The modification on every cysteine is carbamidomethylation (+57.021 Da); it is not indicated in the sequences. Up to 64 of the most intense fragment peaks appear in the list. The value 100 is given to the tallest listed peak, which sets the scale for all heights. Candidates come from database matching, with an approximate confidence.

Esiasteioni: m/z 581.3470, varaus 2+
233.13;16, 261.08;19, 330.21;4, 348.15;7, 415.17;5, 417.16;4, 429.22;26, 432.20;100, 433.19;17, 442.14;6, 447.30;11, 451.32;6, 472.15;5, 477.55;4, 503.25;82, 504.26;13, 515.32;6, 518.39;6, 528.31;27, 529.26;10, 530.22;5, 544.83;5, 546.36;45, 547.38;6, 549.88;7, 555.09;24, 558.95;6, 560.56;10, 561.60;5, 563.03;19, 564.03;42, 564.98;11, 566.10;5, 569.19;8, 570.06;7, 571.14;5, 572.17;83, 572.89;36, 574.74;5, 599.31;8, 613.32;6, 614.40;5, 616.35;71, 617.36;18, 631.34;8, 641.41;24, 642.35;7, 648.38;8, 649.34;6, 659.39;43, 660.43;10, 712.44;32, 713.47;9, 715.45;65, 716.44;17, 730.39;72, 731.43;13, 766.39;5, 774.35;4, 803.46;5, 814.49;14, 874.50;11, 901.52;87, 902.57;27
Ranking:
* FLSVVLAPSTK (almost certain, 99%)
Modifications: none; Calculated monoisotopic mass: 1160.6805 Da; Matched intensity: 78%; Cleavages seen: 6 of 10; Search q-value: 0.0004; Neutral mass: 1160.679 Da; Residues whose order the peaks leave open: F1-L2, P8-K11
Peak annotations:
432.20 y_4
503.25 y_5
616.35 y_6
715.45 y_7
814.49 y_8
901.52 y_9
451.32 y_9²⁺
261.08 b_2
348.15 b_3
447.30 b_4
546.36 b_5
659.39 b_6
730.39 b_7
415.17 y_4-NH3
599.31 y_6-NH3
330.21 b_3-H2O
429.22 b_4-H2O
528.31 b_5-H2O
641.41 b_6-H2O
712.44 b_7-H2O
233.13 a_2
572.17 parent-H2O²⁺
433.19 y_4+i
504.26 y_5+i
529.26 b_5-H2O+i
547.38 b_5+i
617.36 y_6+i
642.35 b_6-H2O+i
660.43 b_6+i
713.47 b_7-H2O+i
716.44 y_7+i
731.43 b_7+i
902.57 y_9+i

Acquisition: Digestion was done with trypsin. The fragments were produced by CID. MS2 resolution: low (0.5 m/z tolerance).